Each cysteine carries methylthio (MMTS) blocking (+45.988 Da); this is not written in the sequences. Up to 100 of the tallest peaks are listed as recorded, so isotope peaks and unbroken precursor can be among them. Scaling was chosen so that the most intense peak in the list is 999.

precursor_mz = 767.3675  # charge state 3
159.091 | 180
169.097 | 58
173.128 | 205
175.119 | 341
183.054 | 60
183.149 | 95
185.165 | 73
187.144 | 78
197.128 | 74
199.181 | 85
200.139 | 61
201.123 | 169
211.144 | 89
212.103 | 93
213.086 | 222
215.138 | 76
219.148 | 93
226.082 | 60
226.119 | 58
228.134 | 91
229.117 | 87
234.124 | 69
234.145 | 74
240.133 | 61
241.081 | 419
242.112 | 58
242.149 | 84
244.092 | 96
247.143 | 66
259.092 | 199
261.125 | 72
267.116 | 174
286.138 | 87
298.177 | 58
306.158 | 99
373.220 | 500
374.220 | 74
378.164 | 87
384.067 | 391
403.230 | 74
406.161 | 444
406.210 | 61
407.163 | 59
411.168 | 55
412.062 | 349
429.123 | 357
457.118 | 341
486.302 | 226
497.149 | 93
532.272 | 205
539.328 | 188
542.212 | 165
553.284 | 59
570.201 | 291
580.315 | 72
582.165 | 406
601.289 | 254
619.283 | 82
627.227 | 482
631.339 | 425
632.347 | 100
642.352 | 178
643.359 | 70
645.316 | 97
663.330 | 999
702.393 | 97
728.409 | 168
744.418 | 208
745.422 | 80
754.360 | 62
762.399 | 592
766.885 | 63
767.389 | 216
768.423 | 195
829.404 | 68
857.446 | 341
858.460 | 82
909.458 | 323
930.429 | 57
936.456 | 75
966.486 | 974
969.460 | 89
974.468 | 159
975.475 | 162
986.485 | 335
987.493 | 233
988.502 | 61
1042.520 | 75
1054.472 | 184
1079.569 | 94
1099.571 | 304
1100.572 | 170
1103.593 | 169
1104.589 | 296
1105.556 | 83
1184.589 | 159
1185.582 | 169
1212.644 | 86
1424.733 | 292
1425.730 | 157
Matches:
  [Acetyl]-SEFLNENPDILEENQLPTR (prob. 90%)
Modified residues: acetylation on the N-terminus; Chemical formula: C99H154N26O37; Theoretical neutral mass: 2299.0968 Da; Bonds covered: 10 of 18; Observed mass: 2299.081 Da
Peak labels:
mz,ion
175.119,y1
241.081,b2-H2O
259.092,b2
373.220,y3
374.220,y3+i
378.164,a3
406.161,b3
407.163,b3+i
486.302,y4
728.409,y6
857.446,y7
969.460,y8-NH3
986.485,y8
987.493,y8+i
988.502,y8+2i
1099.571,y9
1100.572,y9+i
1424.733,y12
1425.730,y12+i

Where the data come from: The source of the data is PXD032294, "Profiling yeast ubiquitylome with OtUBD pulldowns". Origin (species): Saccharomyces cerevisiae. Experimental condition: material: whole cell lysate, affinity pulldown eluate; medium: YPD; time: mid-exponential phase. Cleaved with trypsin. The data come from Q Exactive.